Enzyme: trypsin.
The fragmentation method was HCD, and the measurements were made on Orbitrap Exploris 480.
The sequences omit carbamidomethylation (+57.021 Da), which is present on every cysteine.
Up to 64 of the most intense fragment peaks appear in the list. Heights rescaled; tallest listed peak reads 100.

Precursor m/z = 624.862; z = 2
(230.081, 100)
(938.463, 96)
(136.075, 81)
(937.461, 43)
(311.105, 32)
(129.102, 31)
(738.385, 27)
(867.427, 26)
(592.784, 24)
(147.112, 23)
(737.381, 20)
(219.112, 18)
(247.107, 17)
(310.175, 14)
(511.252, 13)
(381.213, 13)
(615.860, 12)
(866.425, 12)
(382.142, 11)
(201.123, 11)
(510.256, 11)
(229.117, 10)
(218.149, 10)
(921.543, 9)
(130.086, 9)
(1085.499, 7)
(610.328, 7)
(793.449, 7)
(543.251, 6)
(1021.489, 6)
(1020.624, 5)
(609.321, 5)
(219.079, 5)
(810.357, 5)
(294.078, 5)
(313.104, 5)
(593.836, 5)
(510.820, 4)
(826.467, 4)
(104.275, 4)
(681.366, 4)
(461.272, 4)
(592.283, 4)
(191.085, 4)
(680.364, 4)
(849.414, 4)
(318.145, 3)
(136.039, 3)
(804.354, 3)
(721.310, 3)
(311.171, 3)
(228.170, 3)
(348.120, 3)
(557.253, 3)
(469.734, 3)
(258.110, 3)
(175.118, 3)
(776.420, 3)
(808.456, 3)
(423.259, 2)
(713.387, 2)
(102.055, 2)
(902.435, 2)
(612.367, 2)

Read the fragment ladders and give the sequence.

The neutral mass is 1247.709 Da for the 2+ precursor at m/z 624.862.

y ladder (C-terminus first), start = water + proton (19.018):
y1 147.112: +128.094 = K
y2 310.175: +163.063 = Y
y3 423.259: +113.084 = L/I
y(n) 793.449: +370.190 = unidentified residues
y(n) 921.543: +128.094 = K
y(n) 1020.624: +99.081 = V
End of the y ladder to MH+: 228.09 = tentatively D + L/I, or E + V, or M + P, or N + N, order unknown

b series, N-terminal residue first, counted from a proton (1.007):
b2 229.117: +228.110 = tentatively D + L/I, or E + V, or M + P, order unknown
b(n) 713.387: +484.270 = unidentified residues
b(n) 826.467: +113.080 = L/I
How far from the last b ion to MH+ minus water? 404.24 = unidentified residues

From b 713.387, y 793.449 and the neutral mass: 257.11 = tentatively A + W, or E + Q, order unknown

Combined: [gap 228.110]VK[gap 257.11]LLYK. These steps give only the mass of each gap. Each L may be isoleucine.

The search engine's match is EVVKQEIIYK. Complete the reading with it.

EV weighs 228.111, for the gap of 228.110.
QE weighs 257.101, for the gap of 257.11.
Whole peptide: calculated 1247.713 Da, measured 1247.709.

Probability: 0.99
Fragment ions: 102.055: a1 | 129.102: y1-H2O | 130.086: y1-NH3 | 136.075: immonium Y | 147.112: y1 | 201.123: a2 | 229.117: b2 | 310.175: y2 | 423.259: y3 | 461.272: y7++ | 615.860: p-H2O++ | 713.387: b6 | 776.420: y6-NH3 | 793.449: y6 | 808.456: b7-H2O | 826.467: b7 | 921.543: y7 | 1020.624: y8
Likely co-fragmented peptide: YM[Oxidation]AEGAVEYAK, charge 2, m/z 624.28; its peaks: 218.149: y2 | 311.105: b2 | 381.213: y3 | 382.142: b3 | 510.256: y4 | 609.321: y5 | 680.364: y6 | 737.381: y7 | 866.425: y8 | 937.461: y9